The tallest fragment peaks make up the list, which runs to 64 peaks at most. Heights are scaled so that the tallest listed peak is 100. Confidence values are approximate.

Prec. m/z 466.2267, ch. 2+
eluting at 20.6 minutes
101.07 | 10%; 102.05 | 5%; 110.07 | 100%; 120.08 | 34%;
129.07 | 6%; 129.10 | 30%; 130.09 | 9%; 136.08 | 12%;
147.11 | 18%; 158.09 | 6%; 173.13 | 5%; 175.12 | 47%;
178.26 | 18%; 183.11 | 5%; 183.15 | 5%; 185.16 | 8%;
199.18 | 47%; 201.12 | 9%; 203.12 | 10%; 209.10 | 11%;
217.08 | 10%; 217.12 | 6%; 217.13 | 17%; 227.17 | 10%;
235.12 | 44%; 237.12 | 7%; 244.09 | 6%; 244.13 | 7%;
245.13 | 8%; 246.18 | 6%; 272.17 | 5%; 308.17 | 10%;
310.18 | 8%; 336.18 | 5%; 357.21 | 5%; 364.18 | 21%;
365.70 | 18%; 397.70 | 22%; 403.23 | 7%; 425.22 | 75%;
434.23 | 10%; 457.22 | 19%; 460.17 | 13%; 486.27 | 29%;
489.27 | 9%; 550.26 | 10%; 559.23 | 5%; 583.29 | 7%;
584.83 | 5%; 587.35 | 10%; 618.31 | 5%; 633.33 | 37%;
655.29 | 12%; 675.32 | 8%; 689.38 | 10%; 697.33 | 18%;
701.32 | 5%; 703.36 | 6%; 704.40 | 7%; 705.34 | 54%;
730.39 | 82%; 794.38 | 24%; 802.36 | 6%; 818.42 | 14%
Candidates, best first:
* HPFM(ox)IDR (prob. 99%)
Mods: oxidation on M4 | Chemical formula: C41H62N12O11S | Mass error: +0.7 ppm | Measured neutral mass: 930.439 Da | Order not fixed by the main ion series: I5-D6
Annotated peaks:
175.12,y1
403.23,y3
550.26,y4
697.33,y5
794.38,y6
397.70,y6^2
235.12,b2
158.09,y1-NH3
486.27,y4-CH4SO
633.33,y5-CH4SO
730.39,y6-CH4SO
365.70,y6-CH4SO^2
364.18,b3-H2O
434.23,precursor-CH4SO^2
457.22,precursor-H2O^2
110.07,H immonium
120.08,F immonium

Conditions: Proteolysis: trypsin. Instrument: Orbitrap Fusion Lumos (fragmentation by HCD).